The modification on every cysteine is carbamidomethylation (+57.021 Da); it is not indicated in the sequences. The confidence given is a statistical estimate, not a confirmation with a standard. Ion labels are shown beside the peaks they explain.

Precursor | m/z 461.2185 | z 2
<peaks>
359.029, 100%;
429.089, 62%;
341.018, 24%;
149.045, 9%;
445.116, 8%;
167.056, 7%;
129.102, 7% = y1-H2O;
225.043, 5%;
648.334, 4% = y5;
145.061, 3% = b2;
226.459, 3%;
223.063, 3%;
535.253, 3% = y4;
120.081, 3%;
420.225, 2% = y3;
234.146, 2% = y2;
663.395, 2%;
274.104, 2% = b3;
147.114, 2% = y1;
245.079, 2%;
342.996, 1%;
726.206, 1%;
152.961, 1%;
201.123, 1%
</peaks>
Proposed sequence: SGEIDWSK
Conf.: very likely
Formula: C40H60N10O15 | Monoisotopic mass: 920.4240 Da | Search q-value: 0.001 | Observed mass: 920.422 Da | Order not fixed by the main ion series: S1-G2

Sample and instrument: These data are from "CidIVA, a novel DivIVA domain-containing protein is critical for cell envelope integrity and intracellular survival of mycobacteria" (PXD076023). Peptides were produced with trypsin as the protease. Data were collected with HCD fragmentation on orbitrap.